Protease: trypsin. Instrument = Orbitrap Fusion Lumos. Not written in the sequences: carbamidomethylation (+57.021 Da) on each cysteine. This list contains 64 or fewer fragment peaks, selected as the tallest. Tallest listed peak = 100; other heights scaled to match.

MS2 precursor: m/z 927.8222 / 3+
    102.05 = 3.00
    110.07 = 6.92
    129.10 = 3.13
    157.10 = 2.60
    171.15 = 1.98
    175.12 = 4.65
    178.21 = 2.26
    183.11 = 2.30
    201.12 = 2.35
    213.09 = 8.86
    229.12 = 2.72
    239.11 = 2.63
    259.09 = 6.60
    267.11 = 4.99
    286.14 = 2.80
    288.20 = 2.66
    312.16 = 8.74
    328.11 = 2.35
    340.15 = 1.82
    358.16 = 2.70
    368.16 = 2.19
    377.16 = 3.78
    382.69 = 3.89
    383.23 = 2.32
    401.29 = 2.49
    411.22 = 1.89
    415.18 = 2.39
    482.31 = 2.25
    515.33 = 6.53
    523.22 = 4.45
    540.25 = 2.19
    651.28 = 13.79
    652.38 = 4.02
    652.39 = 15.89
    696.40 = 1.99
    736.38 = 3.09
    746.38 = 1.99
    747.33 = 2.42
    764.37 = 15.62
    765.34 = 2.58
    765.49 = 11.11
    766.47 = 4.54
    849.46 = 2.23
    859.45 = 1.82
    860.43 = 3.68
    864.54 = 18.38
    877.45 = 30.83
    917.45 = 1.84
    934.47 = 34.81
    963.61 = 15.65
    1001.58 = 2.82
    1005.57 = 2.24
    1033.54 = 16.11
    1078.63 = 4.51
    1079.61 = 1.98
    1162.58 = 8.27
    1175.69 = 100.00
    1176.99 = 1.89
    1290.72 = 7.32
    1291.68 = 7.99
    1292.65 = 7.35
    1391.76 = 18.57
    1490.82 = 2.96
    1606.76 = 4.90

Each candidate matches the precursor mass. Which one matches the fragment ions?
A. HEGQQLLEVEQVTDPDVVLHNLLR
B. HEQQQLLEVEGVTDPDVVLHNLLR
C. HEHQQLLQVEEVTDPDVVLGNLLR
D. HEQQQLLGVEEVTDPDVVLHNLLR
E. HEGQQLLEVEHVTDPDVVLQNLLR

Answer: D

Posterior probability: 99%
Annotated peaks:
  175.12 y1
  288.20 y2
  401.29 y3
  515.33 y4
  652.39 y5
  383.23 y6^2
  864.54 y7
  963.61 y8
  482.31 y8^2
  1078.63 y9
  1175.69 y10
  1290.72 y11
  1391.76 y12
  1490.82 y13
  267.11 b2
  523.22 b4
  651.28 b5
  764.37 b6
  382.69 b6^2
  877.45 b7
  934.47 b8
  1033.54 b9
  1162.58 b10
  746.38 b13^2
  1606.76 b14
  377.16 b3-18
  747.33 b6-17
  859.45 b7-18
  860.43 b7-17
  917.45 b8-17
  239.11 a2
  129.10 int GV-28
  157.10 int GV
  183.11 int VT-18
  201.12 int VT
  213.09 int DP
  229.12 int VE
  259.09 int EE
  286.14 int GVE
  312.16 int PDV
  328.11 int DPD
  340.15 int VEE-18
  358.16 int VEE
  411.22 int PDVV
  415.18 int GVEE
  102.05 immonium E
  110.07 immonium H